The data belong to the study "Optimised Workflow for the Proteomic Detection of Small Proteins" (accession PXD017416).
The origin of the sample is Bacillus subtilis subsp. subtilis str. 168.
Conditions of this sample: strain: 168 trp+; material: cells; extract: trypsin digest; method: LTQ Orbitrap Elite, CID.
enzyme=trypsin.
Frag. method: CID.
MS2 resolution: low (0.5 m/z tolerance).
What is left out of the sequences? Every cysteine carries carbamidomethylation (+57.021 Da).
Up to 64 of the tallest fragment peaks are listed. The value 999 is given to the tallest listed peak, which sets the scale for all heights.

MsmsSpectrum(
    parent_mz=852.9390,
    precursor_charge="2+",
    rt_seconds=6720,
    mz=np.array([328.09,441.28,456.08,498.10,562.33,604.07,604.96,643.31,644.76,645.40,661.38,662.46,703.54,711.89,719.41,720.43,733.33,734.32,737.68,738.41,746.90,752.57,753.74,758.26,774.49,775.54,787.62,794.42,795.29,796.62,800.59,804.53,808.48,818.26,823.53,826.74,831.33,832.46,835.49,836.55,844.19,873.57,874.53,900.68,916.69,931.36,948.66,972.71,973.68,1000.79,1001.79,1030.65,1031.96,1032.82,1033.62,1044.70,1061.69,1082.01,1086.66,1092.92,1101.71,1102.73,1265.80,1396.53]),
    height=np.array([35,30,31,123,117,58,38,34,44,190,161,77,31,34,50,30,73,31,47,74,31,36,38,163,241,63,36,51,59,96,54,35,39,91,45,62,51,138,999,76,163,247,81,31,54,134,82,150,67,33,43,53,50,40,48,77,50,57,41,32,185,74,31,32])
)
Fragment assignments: y6 562.33 | y7 +V 661.38 | y8 +I 774.49 | y9 +V 873.57 | y10 +V 972.71 | y11 +E 1101.71 | y15(2+) 796.62 | b4 441.28 | b6 +YE 733.33 | b7 +V 832.46 | b8 +V 931.36 | b9 +I 1044.70 | y7-H2O 643.31 | precursor-H2O(2+) 844.19 | y7+i 662.46 | b6+i 734.32 | y8+i 775.54 | y9+i 874.53 | y10+i 973.68 | y11+i 1102.73
Top candidate: LPDDYEVVIVTAAGSR - 0.90
Error: -5.6 ppm | Explained intensity: 40% | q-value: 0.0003